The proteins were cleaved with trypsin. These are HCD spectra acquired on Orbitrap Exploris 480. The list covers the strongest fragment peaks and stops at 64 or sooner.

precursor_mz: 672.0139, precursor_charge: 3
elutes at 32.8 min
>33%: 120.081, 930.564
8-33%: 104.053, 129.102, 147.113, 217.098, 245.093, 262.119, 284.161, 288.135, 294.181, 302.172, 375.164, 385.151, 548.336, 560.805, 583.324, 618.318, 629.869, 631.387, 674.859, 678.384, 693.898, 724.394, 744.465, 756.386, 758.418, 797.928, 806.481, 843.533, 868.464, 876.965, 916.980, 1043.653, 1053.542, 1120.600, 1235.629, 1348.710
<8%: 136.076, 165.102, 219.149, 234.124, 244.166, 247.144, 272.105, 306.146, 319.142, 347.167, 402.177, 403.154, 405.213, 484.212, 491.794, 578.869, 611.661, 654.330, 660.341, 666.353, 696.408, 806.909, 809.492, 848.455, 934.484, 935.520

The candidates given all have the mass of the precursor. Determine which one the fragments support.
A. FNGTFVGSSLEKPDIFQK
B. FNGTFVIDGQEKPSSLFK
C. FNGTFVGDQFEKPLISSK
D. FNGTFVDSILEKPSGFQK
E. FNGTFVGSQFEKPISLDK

Option B, FNGTFVIDGQEKPSSLFK.

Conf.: near certain
Matched peaks: 120.081 [imm(F)], 129.102 [y1-H2O], 147.113 [y1], 219.149 [FV-CO internal], 234.124 [a2], 245.093 [b2-NH3], 247.144 [FV internal], 262.119 [b2], 288.135 [GTF-H2O internal], 294.181 [y2], 306.146 [GTF internal], 319.142 [b3], 402.177 [b4-H2O], 405.213 [GTFV internal], 560.805 [y10^2], 618.318 [y11^2], 666.353 [y12-NH3^2], 674.859 [y12^2], 678.384 [y6], 724.394 [y13^2], 797.928 [y14^2], 806.481 [y7], 848.455 [y15^2], 876.965 [y16^2], 935.520 [y8], 1120.600 [y10], 1235.629 [y11], 1348.710 [y12]